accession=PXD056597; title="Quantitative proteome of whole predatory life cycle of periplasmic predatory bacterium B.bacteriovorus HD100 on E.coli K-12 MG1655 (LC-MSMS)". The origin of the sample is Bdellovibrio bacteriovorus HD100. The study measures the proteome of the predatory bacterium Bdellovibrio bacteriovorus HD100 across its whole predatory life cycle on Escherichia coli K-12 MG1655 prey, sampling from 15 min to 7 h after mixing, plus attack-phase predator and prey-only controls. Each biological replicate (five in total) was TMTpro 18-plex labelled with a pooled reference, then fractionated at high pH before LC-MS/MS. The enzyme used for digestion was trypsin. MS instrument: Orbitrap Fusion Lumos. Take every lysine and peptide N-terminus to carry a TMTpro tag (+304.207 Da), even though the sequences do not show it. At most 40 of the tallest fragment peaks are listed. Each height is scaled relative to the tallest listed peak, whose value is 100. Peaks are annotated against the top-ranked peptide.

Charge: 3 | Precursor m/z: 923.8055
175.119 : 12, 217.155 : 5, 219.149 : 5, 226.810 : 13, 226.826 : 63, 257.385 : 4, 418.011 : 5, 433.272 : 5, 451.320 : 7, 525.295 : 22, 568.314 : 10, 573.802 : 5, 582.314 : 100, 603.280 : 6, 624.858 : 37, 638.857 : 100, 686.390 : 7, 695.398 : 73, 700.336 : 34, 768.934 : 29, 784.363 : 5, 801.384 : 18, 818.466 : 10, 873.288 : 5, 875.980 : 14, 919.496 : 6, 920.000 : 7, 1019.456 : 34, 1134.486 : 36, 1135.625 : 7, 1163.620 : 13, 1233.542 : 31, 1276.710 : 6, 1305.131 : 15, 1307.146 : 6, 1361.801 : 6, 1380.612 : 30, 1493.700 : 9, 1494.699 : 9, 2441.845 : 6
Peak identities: y1 (175.12) | b7²⁺ (525.30) | b8-NH3²⁺ (573.80) | b8²⁺ (582.31) | y5 (603.28) | b9²⁺ (638.86) | b4-NH3 (686.39) | b10²⁺ (695.40) | y6 (700.34) | b11²⁺ (768.93) | y7-NH3 (784.36) | y7 (801.38) | b12²⁺ (818.47) | b13²⁺ (875.98) | b14²⁺ (919.50) | b14²⁺ M+1 (920.00) | y9 (1019.46) | y10 (1134.49) | a8 (1135.63) | b8 (1163.62) | y11 (1233.54) | b9 (1276.71) | y12 (1380.61) | y13 (1493.70) | y13 M+1 (1494.70)
Proposed peptide: RAGNFAQNLIFVDSMTPANQDR (prob. 99%)
Mass error: -1.5 ppm | Matched intensity: 76% | Bond coverage: 12 of 21 | Residues whose order the peaks leave open: R1-Q7, A18-D21